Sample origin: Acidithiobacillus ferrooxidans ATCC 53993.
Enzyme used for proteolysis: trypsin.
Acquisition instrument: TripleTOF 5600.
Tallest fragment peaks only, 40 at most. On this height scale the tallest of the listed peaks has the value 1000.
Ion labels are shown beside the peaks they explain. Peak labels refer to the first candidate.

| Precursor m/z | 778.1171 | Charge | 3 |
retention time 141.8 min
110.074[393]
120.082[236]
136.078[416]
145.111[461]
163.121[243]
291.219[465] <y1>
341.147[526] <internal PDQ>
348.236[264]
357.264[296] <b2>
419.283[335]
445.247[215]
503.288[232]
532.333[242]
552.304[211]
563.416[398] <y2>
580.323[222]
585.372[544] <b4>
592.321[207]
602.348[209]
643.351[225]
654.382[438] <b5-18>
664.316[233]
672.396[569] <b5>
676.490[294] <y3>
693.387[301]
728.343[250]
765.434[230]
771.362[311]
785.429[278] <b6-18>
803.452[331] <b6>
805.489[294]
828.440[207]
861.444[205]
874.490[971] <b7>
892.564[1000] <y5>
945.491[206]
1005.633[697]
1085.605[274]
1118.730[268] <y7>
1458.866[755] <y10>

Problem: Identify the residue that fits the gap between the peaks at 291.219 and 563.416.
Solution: The interval measures 272.197 and matches lysine (K) with an iTRAQ 4-plex tag, residue mass 272.197.

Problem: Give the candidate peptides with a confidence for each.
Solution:
#1 [iTRAQ4plex]-VLLDSMAPDQIISEIK[iTRAQ4plex]K[iTRAQ4plex]	firm

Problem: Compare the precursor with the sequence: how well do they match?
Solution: Theory gives m/z 778.1222; the error is then -6.6 ppm.

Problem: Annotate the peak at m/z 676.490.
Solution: For m/z 676.490, the assignment is y3: the last 3 residues (IKK), charge 1+.